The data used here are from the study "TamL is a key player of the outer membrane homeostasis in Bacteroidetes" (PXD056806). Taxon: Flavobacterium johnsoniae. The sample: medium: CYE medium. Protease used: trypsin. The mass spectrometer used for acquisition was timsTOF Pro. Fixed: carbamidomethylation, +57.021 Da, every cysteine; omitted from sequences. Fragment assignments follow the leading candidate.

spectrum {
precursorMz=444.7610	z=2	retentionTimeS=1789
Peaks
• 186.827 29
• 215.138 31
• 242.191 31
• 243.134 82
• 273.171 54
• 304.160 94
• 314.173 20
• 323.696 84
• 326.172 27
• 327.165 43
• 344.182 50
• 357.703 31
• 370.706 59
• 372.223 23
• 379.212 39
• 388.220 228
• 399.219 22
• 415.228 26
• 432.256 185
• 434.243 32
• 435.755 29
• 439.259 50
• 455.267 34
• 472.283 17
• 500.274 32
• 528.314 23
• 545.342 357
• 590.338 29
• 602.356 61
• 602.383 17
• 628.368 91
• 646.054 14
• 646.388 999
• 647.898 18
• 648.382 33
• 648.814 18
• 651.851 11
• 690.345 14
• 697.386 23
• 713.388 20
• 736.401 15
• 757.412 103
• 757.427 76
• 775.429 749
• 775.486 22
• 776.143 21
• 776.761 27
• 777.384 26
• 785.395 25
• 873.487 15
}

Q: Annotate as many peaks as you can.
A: 304.160 y2+ +ER, 432.256 y3+ +K, 545.342 y4+ +I, 273.171 y4++, 646.388 y5+ +T, 323.696 y5++, 775.429 y6+ +E, 388.220 y6++, 243.134 b2+ +IE, 344.182 b3+ +T, 357.703 b6++ +IKE, 415.228 y3-NH3+, 528.314 y4-NH3+, 628.368 y5-H2O+, 757.427 y6-H2O+, 379.212 y6-H2O++, 326.172 b3-H2O+, 439.259 b4-H2O+, 697.386 b6-NH3+, 215.138 a2+, 435.755 precursor-H2O++

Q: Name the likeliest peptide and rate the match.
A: IETIKER
Assignment confidence: near certain

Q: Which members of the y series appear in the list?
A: y2, y3, y4, y5 and y6.